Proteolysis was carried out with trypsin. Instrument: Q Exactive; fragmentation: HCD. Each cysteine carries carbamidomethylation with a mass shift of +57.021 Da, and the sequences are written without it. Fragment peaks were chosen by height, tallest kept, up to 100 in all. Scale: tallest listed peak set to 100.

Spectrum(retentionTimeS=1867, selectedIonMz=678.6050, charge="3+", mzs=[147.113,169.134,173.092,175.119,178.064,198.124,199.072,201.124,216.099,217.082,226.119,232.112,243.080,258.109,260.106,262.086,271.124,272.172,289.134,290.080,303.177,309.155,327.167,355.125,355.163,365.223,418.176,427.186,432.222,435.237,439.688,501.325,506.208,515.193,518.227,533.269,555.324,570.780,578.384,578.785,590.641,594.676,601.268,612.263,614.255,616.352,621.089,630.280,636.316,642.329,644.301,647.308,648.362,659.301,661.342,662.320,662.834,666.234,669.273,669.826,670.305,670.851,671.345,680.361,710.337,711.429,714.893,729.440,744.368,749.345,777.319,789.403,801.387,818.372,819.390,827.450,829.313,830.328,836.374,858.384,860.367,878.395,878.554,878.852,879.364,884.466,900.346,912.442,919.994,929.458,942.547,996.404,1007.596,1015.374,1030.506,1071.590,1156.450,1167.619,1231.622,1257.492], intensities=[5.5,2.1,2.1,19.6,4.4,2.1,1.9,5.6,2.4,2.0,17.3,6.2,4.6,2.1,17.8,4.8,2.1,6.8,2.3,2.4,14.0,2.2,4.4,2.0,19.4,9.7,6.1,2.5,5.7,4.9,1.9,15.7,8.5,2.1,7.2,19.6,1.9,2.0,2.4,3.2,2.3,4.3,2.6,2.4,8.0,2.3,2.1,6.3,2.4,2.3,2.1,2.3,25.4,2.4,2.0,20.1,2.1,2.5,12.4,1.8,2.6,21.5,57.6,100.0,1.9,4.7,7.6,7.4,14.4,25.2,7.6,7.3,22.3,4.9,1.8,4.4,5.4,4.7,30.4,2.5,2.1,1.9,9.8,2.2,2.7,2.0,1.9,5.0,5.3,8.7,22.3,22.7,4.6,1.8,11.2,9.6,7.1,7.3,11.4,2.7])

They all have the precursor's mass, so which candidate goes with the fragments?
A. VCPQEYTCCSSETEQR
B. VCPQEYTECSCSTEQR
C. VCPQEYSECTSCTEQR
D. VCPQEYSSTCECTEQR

Answer: A
Looking at matched b and y ions, we get 13 for A, 9 for B, 8 for C and 8 for D.

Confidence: almost certain, 99%
Peak identities: y1 175.119 | a2 232.112 | b2 260.106 | y2 303.177 | internal PQE 355.163 | y3 432.222 | internal CPQE 515.193 | internal PQEY 518.227 | y4 533.269 | b5 614.255 | y5-18 644.301 | y5 662.320 | y6 749.345 | b6 777.319 | y7-18 818.372 | y13-18(2+) 830.328 | y7 836.374 | b7-18 860.367 | y14-18(2+) 878.852 | y8 996.404 | y9 1156.450 | y10 1257.492